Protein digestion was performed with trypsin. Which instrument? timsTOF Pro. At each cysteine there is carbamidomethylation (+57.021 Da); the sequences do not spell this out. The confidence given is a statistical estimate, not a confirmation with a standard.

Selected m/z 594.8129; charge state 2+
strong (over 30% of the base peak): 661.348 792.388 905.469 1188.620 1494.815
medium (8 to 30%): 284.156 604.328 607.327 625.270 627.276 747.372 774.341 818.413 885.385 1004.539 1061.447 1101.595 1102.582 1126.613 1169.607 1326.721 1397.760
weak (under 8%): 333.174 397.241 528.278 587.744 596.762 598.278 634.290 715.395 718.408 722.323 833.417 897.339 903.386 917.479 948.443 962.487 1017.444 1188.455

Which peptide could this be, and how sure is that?
SPVLMGSALADK (prob. 0.99)

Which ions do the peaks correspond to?
284.156: b3+, 333.174: y3+, 397.241: b4+, 528.278: b5+, 604.328: y6+, 661.348: y7+, 792.388: y8+, 905.469: y9+, 1004.539: y10+, 1101.595: y11+, 1188.620: p+

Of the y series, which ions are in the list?
y3, y6, y7, y8, y9, y10 and y11.

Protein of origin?
Elongation factor G, mitochondrial (MEF1, A0A9W4UIY5), residues 358 to 369.